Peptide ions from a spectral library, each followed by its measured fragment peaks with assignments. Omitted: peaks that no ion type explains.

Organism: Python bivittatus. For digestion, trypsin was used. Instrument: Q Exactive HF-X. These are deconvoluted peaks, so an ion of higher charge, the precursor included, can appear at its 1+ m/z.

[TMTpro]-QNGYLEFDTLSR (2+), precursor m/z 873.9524
120.081; 37 <immonium F> | 136.076; 40 <immonium Y>
175.119; 138 <y1> | 245.124; 42 <y2-NH3>
305.214; 78 <whole tag> | 405.278; 30 <a1>
433.273; 90 <b1> | 476.283; 442 <y4>
547.316; 50 <b2> | 604.338; 41 <b3>
738.378; 78 <y6> | 767.401; 105 <b4>
864.947; 26 <precursor-H2O++> | 867.421; 27 <y7>
880.484; 66 <b5> | 980.505; 31 <y8>
1009.528; 98 <b6> | 1200.589; 58 <y10>
1271.622; 85 <b8> | 1297.607; 30 <y11-NH3>
1314.632; 102 <y11> | 1746.897; 1000 <precursor>
ID confidence: very high, 99%

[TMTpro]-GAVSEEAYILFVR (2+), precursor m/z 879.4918
120.081; 543 <immonium F> | 136.076; 610 <immonium Y>
175.119; 760 <y1> | 305.214; 541 <whole tag>
362.236; 292 <b1> | 433.273; 259 <b2>
532.341; 457 <b3> | 748.416; 203 <b5>
877.459; 537 <b6> | 881.523; 195 <y7>
948.495; 1000 <b7> | 1010.568; 399 <y8>
1111.558; 455 <b8>
ID confidence: very high, 99%

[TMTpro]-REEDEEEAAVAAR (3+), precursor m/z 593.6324
158.092; 53 <y1-NH3> | 175.119; 203 <y1>
229.130; 39 <y2-NH3> | 300.167; 34 <y3-NH3>
317.193; 54 <y3> | 360.204; 27 <b3++>
416.261; 49 <y4> | 487.299; 69 <y5>
558.336; 115 <y6> | 687.378; 85 <y7>
816.421; 65 <y8> | 817.400; 39 <b4-NH3>
834.427; 207 <b4> | 927.452; 35 <y9-H2O>
945.462; 183 <y9> | 963.471; 31 <b5>
1060.490; 49 <y10> | 1092.512; 48 <b6>
1189.532; 29 <y11> | 1193.559; 25 <a7>
1221.555; 109 <b7> | 1292.591; 176 <b8>
1318.577; 51 <y12> | 1335.632; 24 <a9>
1363.628; 283 <b9> | 1462.698; 79 <b10>
1533.734; 39 <b11> | 1778.882; 1000 <precursor>
ID confidence: very high, 99%

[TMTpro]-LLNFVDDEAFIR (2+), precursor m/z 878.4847
120.081; 104 <immonium F> | 175.119; 216 <y1>
271.176; 46 <y2-NH3> | 288.203; 28 <y2>
305.214; 112 <whole tag> | 390.304; 119 <a1>
418.299; 265 <b1> | 506.309; 162 <y4>
531.383; 101 <b2> | 635.352; 384 <y5>
645.426; 96 <b3> | 750.378; 325 <y6>
792.494; 88 <b4> | 865.406; 44 <y7>
891.563; 96 <b5> | 964.474; 49 <y8>
1006.590; 80 <b6> | 1111.541; 73 <y9>
1121.616; 83 <b7> | 1208.563; 36 <y10-NH3>
1225.584; 123 <y10> | 1250.660; 40 <b8>
1321.702; 51 <b9> | 1338.670; 189 <y11>
1451.751; 43 <b10-NH3> | 1755.960; 1000 <precursor>
ID confidence: very high, 99%